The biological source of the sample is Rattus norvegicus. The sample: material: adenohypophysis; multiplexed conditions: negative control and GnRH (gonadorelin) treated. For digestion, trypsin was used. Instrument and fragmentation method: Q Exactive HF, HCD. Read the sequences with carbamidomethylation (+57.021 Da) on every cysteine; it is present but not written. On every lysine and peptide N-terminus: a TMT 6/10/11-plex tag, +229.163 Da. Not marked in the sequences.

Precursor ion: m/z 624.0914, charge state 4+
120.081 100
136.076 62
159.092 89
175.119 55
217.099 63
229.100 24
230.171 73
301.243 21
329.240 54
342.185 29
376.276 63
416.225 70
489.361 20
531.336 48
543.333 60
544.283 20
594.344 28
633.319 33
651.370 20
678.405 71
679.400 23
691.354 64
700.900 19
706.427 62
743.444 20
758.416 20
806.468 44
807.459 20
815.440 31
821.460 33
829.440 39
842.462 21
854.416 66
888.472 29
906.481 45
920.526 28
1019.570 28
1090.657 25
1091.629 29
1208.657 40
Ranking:
  TSIFWNDVKDPVSIEER (prob. 99%)
Formula: C107[13C]8H179N25[15N]2O34
Precursor error: +1.9 ppm
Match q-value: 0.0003
Neutral mass: 2492.336 Da
Order not fixed by the main ion series: T1-I3, K9-D10, P11-V12, S13-E16
Annotated peaks: 175.119 y(1); 633.319 y(5); 829.440 y(7); 651.370 y(9)^2; 700.900 y(10)^2; 758.416 y(11)^2; 815.440 y(12)^2; 531.336 b(3); 678.405 b(4); 120.081 immonium F; 159.092 immonium W; 230.171 cleaved tag